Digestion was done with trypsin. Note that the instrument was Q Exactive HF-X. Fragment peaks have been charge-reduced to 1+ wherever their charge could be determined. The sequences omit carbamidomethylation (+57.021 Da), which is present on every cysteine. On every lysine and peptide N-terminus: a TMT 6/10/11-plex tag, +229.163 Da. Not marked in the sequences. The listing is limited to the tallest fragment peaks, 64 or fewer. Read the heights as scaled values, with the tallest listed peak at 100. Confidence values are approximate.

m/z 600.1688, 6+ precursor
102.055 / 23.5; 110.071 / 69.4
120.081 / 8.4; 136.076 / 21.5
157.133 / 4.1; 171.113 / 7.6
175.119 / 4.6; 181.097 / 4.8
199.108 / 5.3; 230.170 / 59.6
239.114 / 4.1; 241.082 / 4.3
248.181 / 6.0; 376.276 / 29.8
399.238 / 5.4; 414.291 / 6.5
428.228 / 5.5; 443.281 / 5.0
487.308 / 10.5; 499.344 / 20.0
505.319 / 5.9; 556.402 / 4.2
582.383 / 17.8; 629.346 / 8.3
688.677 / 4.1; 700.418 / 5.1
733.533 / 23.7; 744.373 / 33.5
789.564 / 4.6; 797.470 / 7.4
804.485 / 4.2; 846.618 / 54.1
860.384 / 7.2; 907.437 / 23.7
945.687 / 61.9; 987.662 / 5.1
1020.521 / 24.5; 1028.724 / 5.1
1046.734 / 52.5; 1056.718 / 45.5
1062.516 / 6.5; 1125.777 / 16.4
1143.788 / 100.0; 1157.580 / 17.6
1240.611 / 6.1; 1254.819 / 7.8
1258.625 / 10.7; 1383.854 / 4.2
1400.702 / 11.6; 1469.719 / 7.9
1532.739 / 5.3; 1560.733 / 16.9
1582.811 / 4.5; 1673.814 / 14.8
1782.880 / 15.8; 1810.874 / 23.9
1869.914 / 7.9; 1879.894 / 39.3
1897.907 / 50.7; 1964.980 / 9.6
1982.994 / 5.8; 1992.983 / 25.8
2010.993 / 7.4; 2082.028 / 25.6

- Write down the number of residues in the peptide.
  Residue count: 26.

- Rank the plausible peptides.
  NVADDYIHTAACLHSLALEEPTVIKK
Certainty: 99%

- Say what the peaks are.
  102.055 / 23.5 immonium E; 110.071 / 69.4 immonium H
120.081 / 8.4 ?; 136.076 / 21.5 immonium Y
157.133 / 4.1 ?; 171.113 / 7.6 internal VA
175.119 / 4.6 ?; 181.097 / 4.8 internal PT-H2O
199.108 / 5.3 internal PT; 230.170 / 59.6 intact tag
239.114 / 4.1 internal HT; 241.082 / 4.3 ?
248.181 / 6.0 ?; 376.276 / 29.8 y1
399.238 / 5.4 ?; 414.291 / 6.5 ?
428.228 / 5.5 ?; 443.281 / 5.0 b2
487.308 / 10.5 ?; 499.344 / 20.0 ?
505.319 / 5.9 ?; 556.402 / 4.2 ?
582.383 / 17.8 ?; 629.346 / 8.3 b4
688.677 / 4.1 ?; 700.418 / 5.1 ?
733.533 / 23.7 y2; 744.373 / 33.5 b5
789.564 / 4.6 ?; 797.470 / 7.4 ?
804.485 / 4.2 ?; 846.618 / 54.1 y3
860.384 / 7.2 ?; 907.437 / 23.7 b6
945.687 / 61.9 y4; 987.662 / 5.1 ?
1020.521 / 24.5 b7; 1028.724 / 5.1 y5-H2O
1046.734 / 52.5 y5; 1056.718 / 45.5 ?
1062.516 / 6.5 ?; 1125.777 / 16.4 y6-H2O
1143.788 / 100.0 y6; 1157.580 / 17.6 b8
1240.611 / 6.1 b9-H2O; 1254.819 / 7.8 y7-H2O
1258.625 / 10.7 b9; 1383.854 / 4.2 y8-H2O
1400.702 / 11.6 b11; 1469.719 / 7.9 ?
1532.739 / 5.3 a12; 1560.733 / 16.9 b12
1582.811 / 4.5 ?; 1673.814 / 14.8 b13
1782.880 / 15.8 a14; 1810.874 / 23.9 b14
1869.914 / 7.9 a15; 1879.894 / 39.3 b15-H2O
1897.907 / 50.7 b15; 1964.980 / 9.6 ?
1982.994 / 5.8 a16; 1992.983 / 25.8 b16-H2O
2010.993 / 7.4 b16; 2082.028 / 25.6 b17

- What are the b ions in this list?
  b2, b4, b5, b6, b7, b8, b9, b11, b12, b13, b14, b15, b16 and b17.